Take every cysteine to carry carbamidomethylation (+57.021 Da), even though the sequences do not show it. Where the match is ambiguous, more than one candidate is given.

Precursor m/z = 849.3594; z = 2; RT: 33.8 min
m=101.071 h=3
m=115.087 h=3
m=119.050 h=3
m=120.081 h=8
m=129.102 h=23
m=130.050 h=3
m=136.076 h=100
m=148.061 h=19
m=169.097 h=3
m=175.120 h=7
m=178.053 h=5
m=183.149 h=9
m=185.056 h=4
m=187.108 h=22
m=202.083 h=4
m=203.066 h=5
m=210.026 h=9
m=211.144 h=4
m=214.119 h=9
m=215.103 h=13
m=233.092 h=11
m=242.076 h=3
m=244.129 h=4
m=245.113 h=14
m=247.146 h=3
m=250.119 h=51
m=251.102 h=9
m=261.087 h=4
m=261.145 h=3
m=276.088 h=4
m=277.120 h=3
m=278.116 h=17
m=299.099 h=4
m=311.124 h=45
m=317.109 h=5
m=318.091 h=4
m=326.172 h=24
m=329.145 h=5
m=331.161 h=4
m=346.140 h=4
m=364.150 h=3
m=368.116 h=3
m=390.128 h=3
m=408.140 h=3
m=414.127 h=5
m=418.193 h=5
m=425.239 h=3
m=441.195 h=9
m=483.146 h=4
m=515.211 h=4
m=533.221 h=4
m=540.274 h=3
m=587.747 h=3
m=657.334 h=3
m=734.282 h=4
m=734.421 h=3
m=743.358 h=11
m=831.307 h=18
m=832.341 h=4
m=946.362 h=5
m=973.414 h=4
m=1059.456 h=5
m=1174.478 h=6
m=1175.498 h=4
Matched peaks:
148.061  y1
311.124  y2
202.083  b3
317.109  b4
734.282  b8
946.362  b10
1059.456  b11
1174.478  b12
587.747  b12++
130.050  y1-H2O
408.140  y3-NH3
299.099  b4-H2O
414.127  b5-H2O
831.307  b9-H2O
318.091  internal SDD
326.172  internal DPI
329.145  internal DVN
331.161  internal SKD
418.193  internal DSSK
425.239  internal PIDV
441.195  internal DPID
136.076  imm(Y)
Suggested sequence: GGSDDSSKDPIDVNYE [99%]
Modifications: none
Molecular formula: C69H104N18O32
Calculated monoisotopic mass: 1696.7064 Da
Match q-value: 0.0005
Protein match: Poly [ADP-ribose] polymerase 1 (Parp1, P11103)
Location: 779-794
Species: Mus musculus
Termini: one end was not made by the enzyme

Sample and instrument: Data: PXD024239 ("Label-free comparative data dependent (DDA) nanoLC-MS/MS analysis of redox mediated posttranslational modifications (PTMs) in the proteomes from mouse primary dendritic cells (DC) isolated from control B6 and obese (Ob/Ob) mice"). The sample material stems from Mus musculus. Proteolytic enzyme: trypsin. For these measurements the instrument was Q Exactive HF.